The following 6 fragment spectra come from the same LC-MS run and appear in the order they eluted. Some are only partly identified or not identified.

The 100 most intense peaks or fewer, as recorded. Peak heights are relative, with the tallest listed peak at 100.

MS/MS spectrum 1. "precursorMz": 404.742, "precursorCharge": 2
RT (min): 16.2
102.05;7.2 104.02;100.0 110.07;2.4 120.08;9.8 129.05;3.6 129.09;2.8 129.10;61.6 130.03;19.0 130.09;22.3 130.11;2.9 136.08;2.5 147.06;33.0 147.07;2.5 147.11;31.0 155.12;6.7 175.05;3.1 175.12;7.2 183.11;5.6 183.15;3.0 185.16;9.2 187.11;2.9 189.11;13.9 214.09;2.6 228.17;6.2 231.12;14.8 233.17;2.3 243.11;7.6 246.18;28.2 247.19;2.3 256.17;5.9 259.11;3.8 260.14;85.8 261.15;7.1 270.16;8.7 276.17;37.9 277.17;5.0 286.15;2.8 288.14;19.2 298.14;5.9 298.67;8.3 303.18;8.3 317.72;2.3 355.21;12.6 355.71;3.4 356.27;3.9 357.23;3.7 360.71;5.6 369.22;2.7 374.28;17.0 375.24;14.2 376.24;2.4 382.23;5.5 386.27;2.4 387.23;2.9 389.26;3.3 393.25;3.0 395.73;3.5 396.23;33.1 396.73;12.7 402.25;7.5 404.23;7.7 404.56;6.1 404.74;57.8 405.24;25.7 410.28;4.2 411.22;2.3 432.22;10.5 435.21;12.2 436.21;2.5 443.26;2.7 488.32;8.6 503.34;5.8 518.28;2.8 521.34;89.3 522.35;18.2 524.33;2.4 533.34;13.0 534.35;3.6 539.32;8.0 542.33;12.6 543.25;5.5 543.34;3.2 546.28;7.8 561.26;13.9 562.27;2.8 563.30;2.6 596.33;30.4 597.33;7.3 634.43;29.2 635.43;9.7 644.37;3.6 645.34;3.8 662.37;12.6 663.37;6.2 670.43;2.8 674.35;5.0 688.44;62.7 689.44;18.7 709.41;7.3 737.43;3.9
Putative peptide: no peptide assigned

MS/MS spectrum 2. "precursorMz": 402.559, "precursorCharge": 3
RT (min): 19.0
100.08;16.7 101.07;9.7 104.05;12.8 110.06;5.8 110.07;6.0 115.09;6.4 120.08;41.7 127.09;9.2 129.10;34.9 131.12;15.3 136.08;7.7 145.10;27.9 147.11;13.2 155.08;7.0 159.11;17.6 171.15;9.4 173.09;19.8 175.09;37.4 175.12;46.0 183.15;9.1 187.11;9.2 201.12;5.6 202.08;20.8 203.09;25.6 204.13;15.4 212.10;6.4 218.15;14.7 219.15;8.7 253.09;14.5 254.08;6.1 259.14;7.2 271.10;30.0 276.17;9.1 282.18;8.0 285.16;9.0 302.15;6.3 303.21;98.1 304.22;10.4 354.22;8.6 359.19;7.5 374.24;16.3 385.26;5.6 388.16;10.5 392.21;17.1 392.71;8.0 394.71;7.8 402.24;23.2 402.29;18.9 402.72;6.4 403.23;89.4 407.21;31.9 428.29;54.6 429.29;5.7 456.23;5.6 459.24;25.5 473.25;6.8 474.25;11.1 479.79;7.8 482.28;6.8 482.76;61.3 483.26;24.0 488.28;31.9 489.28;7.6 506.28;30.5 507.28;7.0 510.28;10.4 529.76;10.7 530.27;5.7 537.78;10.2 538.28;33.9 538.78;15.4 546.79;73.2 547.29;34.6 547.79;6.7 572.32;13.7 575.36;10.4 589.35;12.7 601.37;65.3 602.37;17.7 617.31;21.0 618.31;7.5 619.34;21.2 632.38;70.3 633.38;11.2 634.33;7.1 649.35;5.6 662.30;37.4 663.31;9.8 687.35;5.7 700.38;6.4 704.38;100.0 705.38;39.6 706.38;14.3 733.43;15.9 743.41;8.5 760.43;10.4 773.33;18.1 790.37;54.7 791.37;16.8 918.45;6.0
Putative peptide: IQGFRWDKR [85%]
Modifications: none
Protein match: Type I restriction enzyme endonuclease subunit (Amuc_1913, B2UNL0)
Location: 808-816
Species: Akkermansia muciniphila
Order taken from the database: G3-W6
Annotated peaks: imm(Q) (101.07), imm(F) (120.08), y1 (175.12), y2 (303.21), y2 M+1 (304.22), b6++ (394.71), y7-NH3++ (474.25), y7++ (482.76), y7++ M+1 (483.26), y8-H2O++ (537.78), y8-NH3++ (538.28), y8-NH3++ M+1 (538.78), y8++ (546.79), y8++ M+1 (547.29), y8++ M+2 (547.79)
Further peaks fit a co-eluting peptide: ATGFPIAK [z=2] - y1 (147.11), b2 (173.09), y2 (218.15), y4 (428.29), y5 (575.36), y6 (632.38), y7 (733.43)

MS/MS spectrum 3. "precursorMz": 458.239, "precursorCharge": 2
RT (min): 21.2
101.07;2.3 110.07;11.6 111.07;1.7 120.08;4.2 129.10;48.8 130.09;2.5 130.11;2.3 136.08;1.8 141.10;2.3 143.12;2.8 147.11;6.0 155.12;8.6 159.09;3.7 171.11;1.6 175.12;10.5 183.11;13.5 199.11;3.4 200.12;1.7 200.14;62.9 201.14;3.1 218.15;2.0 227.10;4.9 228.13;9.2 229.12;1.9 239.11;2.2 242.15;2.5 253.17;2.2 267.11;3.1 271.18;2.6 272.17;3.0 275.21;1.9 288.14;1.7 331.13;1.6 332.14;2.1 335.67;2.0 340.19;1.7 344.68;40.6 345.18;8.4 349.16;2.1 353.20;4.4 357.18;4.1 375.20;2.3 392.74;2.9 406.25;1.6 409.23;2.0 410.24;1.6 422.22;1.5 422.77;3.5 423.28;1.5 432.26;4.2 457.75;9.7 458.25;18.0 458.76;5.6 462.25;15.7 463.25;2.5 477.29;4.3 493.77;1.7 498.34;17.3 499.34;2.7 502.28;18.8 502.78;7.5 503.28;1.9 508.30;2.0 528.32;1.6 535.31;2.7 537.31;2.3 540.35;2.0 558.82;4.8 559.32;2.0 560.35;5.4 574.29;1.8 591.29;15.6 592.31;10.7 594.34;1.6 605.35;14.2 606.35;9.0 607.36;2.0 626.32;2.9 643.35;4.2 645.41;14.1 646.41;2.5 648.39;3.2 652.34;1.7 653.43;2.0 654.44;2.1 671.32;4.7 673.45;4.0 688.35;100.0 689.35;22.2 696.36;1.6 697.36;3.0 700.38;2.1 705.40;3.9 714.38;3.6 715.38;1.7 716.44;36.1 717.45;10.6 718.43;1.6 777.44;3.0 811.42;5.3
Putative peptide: no confident match
Seems to contain ions of: VAKLQILPVHPR [z=3] - b2 (171.11), y1 (175.12), y2 (272.17), y3 (409.23), y4 (508.30), b5 (540.35), y5 (605.35), b6 (653.43)

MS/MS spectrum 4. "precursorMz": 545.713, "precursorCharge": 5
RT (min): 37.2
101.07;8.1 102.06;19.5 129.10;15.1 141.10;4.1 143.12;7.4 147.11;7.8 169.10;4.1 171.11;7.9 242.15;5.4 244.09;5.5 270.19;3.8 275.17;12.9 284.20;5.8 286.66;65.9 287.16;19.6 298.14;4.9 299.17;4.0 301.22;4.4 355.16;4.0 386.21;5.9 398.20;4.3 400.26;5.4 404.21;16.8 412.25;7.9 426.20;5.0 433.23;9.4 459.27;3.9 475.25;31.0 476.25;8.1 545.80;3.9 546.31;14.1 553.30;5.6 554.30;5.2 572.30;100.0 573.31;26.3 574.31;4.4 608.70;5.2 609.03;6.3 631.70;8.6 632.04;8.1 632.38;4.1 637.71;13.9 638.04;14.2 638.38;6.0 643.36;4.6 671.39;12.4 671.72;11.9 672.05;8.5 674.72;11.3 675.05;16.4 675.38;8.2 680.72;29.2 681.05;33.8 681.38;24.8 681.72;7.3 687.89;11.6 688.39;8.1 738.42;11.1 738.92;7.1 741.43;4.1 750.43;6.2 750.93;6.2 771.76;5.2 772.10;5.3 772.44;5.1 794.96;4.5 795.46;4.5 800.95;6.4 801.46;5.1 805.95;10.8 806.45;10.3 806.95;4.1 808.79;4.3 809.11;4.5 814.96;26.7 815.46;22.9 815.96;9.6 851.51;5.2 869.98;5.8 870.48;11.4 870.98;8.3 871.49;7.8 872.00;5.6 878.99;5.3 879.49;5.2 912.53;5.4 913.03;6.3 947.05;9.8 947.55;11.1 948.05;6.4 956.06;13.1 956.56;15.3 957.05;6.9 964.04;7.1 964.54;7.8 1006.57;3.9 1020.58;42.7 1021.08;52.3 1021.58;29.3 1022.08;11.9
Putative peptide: LGIQPTKLLKEFRVEASELPAEGAK [90%]
Modifications: none
Protein match: Large ribosomal subunit protein uL3 (rplC, B2UMU0)
Location: 73-97
Species: Akkermansia muciniphila
Order taken from the database: L1-G2, P5-A16, G23-A24
Annotated peaks: imm(Q) (101.07), imm(E) (102.06), y1-H2O (129.10), int. PA-CO (141.10), a2 (143.12), y1 (147.11), int. PA (169.10), b2 (171.11), int. IQ (242.15), y3 (275.17), b3 (284.20), y6++ (286.66), y6++ M+1 (287.16), int. PAE (298.14), int. GIQ (299.17), int. PAEG (355.16), y4-H2O (386.21), y4 (404.21), b4 (412.25), int. PAEGA (426.20), y5 (475.25), y5 M+1 (476.25), y6 (572.30), y6 M+1 (573.31), y6 M+2 (574.31), b16+++ (608.70), b16+++ M+1 (609.03), b17+++ (637.71), b17+++ M+1 (638.04), b17+++ M+2 (638.38), b18+++ (680.72), b18+++ M+1 (681.05), y21+++ (771.76), y21+++ M+1 (772.10), y21+++ M+2 (772.44), b16++ (912.53), b16++ M+1 (913.03), b17-H2O++ (947.05), b17-H2O++ M+1 (947.55), b17-H2O++ M+2 (948.05), b17++ (956.06), b17++ M+1 (956.56), b17++ M+2 (957.05), b18++ (1020.58), b18++ M+1 (1021.08), b18++ M+2 (1021.58), b18++ M+3 (1022.08)

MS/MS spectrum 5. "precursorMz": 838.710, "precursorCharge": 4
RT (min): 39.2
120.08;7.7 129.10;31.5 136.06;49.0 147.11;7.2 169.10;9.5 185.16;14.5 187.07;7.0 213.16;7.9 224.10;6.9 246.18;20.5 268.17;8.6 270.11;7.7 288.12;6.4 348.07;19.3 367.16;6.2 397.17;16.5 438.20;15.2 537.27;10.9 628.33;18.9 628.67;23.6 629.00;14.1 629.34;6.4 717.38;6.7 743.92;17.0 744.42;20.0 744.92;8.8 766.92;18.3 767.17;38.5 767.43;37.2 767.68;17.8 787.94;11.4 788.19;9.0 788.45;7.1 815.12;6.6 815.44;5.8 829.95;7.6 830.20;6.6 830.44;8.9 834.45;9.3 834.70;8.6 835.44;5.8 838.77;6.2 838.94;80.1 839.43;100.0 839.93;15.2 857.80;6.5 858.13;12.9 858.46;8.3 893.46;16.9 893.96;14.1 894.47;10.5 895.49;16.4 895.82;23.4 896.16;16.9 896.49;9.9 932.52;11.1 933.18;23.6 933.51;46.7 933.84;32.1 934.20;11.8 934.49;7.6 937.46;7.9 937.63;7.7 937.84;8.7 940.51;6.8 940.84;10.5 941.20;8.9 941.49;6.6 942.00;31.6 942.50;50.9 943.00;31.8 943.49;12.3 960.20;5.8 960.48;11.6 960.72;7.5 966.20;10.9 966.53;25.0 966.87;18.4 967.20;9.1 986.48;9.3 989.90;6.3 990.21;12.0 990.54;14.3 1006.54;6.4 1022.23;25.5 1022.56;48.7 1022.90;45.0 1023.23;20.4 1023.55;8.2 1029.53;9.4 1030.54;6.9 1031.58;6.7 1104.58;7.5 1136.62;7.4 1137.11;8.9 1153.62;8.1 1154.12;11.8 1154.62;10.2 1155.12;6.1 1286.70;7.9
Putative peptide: no reliable match

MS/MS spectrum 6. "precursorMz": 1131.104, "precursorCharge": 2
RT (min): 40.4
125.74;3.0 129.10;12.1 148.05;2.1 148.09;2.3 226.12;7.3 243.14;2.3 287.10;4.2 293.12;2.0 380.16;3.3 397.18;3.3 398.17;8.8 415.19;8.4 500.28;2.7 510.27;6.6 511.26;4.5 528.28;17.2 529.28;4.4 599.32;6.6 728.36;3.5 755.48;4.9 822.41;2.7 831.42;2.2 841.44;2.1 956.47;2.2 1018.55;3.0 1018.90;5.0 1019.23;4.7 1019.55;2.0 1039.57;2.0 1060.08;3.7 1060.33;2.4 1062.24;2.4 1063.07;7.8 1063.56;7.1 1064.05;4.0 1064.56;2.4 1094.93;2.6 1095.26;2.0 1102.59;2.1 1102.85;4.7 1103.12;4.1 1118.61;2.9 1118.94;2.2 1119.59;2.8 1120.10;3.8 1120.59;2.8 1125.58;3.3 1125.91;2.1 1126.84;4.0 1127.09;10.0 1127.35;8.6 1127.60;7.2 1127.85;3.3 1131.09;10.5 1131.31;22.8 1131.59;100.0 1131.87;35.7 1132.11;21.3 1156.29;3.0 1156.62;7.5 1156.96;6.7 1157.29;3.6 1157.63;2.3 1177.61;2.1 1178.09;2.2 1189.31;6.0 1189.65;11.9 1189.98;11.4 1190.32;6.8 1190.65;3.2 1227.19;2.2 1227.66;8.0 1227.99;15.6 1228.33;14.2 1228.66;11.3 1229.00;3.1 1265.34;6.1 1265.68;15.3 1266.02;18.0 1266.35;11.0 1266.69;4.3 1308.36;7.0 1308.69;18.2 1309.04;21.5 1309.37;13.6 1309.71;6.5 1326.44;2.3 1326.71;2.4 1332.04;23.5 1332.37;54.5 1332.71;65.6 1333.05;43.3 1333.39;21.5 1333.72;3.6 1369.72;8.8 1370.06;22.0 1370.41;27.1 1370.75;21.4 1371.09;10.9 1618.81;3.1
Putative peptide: no confident match

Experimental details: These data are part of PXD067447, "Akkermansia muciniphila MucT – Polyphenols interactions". Organism(s): Akkermansia muciniphila ATCC BAA-835. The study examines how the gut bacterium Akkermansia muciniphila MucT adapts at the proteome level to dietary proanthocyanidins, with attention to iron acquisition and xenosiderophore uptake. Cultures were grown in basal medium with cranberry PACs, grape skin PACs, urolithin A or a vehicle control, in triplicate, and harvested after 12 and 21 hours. The sample: strain: MucT (ATCC BAA-835); material: cells; medium: basal medium; treatment: vehicle control; time: 12 h. Protein cleavage by trypsin. Mass spectrometer Orbitrap Exploris 480, fragmentation HCD.